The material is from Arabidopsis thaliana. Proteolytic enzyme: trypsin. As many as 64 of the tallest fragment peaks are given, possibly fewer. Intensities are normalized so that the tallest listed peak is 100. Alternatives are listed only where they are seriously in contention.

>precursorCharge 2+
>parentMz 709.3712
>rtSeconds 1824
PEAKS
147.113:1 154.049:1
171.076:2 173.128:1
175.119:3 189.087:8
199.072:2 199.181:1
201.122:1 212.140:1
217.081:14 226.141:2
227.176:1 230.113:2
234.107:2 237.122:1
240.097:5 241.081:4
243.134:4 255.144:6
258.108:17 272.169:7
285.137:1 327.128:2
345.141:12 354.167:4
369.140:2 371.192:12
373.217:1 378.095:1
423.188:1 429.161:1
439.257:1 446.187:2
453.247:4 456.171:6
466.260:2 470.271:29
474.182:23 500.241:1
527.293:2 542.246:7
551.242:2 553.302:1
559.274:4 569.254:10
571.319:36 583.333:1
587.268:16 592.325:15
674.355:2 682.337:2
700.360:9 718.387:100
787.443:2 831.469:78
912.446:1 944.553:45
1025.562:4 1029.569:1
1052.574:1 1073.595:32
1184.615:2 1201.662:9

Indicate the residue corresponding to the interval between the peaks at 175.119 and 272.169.
Measured gap 97.050 versus residue mass 97.053: a match to proline (P).

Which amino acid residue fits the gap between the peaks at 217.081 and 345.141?
Delta = 128.060; match: glutamine (Q) (residue mass 128.059).

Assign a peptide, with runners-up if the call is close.
SEQELIFTPTPR 99%

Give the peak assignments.
- 175.119: y1+ +R
- 272.169: y2+ +P
- 373.217: y3+ +T
- 470.271: y4+ +P
- 571.319: y5+ +T
- 718.387: y6+ +F
- 831.469: y7+ +I
- 944.553: y8+ +L
- 1073.595: y9+ +E
- 1201.662: y10+ +Q
- 217.081: b2+ +SE
- 345.141: b3+ +Q
- 474.182: b4+ +E
- 587.268: b5+ +L
- 255.144: y2-NH3+
- 453.247: y4-NH3+
- 553.302: y5-H2O+
- 1184.615: y10-NH3+
- 592.325: y10-H2O++
- 199.072: b2-H2O+
- 327.128: b3-H2O+
- 456.171: b4-H2O+
- 569.254: b5-H2O+
- 682.337: b6-H2O+
- 189.087: a2+
- 446.187: a4+
- 559.274: a5+
- 199.181: internal LI-CO
- 227.176: internal LI
- 230.113: internal EQ-CO
- 240.097: internal EQ-H2O
- 243.134: internal EL
- 258.108: internal EQ
- 371.192: internal QEL